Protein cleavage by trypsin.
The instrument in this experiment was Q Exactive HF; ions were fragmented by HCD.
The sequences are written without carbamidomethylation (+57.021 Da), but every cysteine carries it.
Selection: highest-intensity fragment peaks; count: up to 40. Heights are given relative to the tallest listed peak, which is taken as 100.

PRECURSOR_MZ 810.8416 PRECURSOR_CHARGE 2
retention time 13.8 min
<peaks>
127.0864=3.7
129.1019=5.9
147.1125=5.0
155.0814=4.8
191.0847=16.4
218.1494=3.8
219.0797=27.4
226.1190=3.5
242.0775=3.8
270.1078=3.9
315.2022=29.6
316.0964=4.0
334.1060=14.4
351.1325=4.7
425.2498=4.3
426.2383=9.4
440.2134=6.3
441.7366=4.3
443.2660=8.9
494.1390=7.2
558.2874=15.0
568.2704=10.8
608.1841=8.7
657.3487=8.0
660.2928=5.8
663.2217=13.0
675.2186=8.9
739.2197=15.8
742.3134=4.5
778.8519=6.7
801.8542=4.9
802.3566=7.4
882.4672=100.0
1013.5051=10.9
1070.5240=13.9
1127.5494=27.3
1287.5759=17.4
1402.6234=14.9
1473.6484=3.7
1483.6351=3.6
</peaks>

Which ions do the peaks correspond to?
147.1125	y1
218.1494	y2
315.2022	y3
558.2874	y5
882.4672	y8
441.7366	y8(2+)
1013.5051	y9
1070.5240	y10
1127.5494	y11
1287.5759	y12
1473.6484	y14
219.0797	b2
334.1060	b3
494.1390	b4
608.1841	b6
739.2197	b7
129.1019	y1-H2O
425.2498	y4-H2O
426.2383	y4-NH3
155.0814	b2-CH4SO
270.1078	b3-CH4SO
316.0964	b3-H2O
675.2186	b7-CH4SO
191.0847	a2
226.1190	internal-PQ
440.2134	internal-PQVD
568.2704	internal-PQVDQ

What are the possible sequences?
1) M(ox)ADCGGMPQVDQPAK	firm

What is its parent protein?
N-myc downstream regulated 1a (NDRG1, A0A8D3AKV6), residues 285 to 299 (other genes whose proteins hold it: 1).

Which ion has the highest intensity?
The peak at m/z 882.4672 is y8: the last 8 residues (PQVDQPAK), charge 1+.

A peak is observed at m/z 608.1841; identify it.
Peak at m/z 608.1841, assigned b6: the first 6 residues (MADCGG), charge 1+.